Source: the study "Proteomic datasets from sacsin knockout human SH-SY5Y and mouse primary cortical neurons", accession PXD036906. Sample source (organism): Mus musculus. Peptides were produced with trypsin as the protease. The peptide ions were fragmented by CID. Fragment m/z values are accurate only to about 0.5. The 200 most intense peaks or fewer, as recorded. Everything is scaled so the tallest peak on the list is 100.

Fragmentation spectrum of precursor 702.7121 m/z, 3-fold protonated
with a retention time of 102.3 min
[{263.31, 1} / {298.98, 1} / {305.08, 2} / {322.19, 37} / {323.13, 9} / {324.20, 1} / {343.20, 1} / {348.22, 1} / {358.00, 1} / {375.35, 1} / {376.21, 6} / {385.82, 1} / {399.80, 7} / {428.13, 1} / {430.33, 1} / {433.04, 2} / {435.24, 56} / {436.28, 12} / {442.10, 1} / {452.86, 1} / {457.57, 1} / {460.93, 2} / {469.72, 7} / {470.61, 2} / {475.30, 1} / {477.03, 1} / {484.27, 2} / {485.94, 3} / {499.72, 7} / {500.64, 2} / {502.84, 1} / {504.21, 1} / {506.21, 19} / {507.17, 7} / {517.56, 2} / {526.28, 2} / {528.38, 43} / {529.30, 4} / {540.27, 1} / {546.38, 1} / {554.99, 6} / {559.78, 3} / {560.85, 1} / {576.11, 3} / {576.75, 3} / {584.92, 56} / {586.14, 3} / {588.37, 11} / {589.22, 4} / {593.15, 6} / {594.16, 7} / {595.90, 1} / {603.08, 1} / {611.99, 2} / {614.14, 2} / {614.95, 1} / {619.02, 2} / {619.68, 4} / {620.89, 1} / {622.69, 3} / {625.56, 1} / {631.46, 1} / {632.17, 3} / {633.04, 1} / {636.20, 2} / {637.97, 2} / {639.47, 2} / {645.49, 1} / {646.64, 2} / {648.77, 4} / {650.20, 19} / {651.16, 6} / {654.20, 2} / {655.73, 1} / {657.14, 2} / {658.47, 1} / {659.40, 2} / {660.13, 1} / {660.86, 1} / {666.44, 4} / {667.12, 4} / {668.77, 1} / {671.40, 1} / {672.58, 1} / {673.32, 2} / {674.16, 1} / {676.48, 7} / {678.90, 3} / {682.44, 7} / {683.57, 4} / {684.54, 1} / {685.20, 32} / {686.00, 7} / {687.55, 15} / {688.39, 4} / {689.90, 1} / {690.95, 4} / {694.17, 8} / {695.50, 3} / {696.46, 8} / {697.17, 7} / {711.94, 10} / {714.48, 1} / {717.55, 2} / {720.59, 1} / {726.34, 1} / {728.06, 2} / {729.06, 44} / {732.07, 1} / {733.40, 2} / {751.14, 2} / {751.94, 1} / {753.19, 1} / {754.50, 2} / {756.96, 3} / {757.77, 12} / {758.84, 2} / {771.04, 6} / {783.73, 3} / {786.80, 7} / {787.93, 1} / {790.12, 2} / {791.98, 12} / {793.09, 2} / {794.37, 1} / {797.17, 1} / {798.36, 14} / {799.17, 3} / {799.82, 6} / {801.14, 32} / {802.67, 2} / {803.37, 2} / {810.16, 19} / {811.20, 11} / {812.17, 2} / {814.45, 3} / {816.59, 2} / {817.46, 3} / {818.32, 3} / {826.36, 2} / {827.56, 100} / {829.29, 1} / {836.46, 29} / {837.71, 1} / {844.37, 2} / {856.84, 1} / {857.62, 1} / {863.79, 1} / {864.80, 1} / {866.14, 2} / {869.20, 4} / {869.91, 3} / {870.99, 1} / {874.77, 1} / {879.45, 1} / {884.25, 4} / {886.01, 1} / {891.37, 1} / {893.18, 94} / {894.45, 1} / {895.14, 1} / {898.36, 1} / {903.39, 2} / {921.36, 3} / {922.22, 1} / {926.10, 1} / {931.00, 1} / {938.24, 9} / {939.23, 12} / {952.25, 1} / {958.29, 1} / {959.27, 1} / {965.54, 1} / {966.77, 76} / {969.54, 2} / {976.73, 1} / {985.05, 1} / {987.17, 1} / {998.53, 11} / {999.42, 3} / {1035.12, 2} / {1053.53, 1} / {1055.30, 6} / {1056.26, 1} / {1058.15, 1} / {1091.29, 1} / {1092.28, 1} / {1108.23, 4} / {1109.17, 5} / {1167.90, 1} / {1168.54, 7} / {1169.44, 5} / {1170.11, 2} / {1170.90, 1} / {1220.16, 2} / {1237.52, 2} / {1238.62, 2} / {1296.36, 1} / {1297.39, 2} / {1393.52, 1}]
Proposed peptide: (tmt)-EAALALAEGLQC(cam)GSALFR
Confidence: very high
Mods: a TMT 6/10/11-plex tag on the N-terminus and carbamidomethylation on C12
Calculated mass: 2105.1142 Da
Precursor error: +0.1 ppm
Bonds covered: 14 of 17
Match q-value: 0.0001
Residues the ladder does not order: E1-A3, A7-E8
Peak assignments: 322.19: y2 | 435.24: y3 | 436.28: y3 isotope | 506.21: y4 | 507.17: y4 isotope | 526.28: y9++ | 528.38: b9++ | 584.92: b10++ | 593.15: y5 | 614.14: b4 | 614.95: b4 isotope | 650.20: y6 | 651.16: y6 isotope | 685.20: b5 | 686.00: b5 isotope | 729.06: b12++ | 757.77: b13++ | 791.98: b14-H2O++ | 798.36: b6 | 799.17: b6 isotope | 801.14: b14++ | 803.37: y15++ | 810.16: y7 | 811.20: y7 isotope | 827.56: b15-H2O++ | 836.46: b15++ | 893.18: b16++ | 938.24: y8 | 966.77: b17++ | 998.53: b8 | 999.42: b8 isotope | 1168.54: b10 | 1169.44: b10 isotope